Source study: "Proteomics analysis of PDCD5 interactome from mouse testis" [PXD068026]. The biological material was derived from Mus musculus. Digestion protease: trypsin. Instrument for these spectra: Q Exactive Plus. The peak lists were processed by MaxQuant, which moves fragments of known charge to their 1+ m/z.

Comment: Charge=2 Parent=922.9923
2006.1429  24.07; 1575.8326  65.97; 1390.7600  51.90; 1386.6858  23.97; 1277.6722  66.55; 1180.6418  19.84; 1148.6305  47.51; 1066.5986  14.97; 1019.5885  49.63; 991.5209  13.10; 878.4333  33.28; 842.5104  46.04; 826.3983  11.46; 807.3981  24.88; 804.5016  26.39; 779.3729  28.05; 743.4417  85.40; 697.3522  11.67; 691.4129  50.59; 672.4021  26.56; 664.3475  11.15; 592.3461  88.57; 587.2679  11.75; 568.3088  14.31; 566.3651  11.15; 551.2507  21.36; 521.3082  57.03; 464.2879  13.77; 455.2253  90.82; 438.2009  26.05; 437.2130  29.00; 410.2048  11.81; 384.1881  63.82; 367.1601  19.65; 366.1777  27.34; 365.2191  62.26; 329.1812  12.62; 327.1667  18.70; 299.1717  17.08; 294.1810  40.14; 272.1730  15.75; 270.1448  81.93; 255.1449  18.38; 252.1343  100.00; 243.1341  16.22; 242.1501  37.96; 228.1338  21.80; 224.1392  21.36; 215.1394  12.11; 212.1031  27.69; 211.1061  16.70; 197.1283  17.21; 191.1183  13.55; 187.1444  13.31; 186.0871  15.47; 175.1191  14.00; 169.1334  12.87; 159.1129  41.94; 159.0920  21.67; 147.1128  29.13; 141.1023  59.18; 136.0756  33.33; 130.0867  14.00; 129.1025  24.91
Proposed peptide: (ac)-VQGGALEESQLVAGVAFK (prob. 0.50) / anything else (prob. 0.50)
Precursor neutral mass: 1843.970 Da
Ions assigned: y1 (147.11), y2 (294.18), y3 (365.22), y4 (464.29), y5 (521.31), y6 (592.35), y7 (691.41), y8 (804.50), y10 (1019.59), y11 (1148.63), y12 (1277.67), y13 (1390.76), y16 (1575.83), b2 (270.14), b3 (327.17), b4 (384.19), b5 (455.23), b6 (568.31), b7 (697.35), b8 (826.40), y1-H2O (129.10), y1-NH3 (130.09), b2-H2O (252.13), b4-H2O (366.18), b4-NH3 (367.16), b5-H2O (437.21), b5-NH3 (438.20), a2 (242.15), a3 (299.17), int. QG (186.09), int. LE-CO (215.14), int. VAG (228.13), int. LE (243.13), int. SQL (329.18)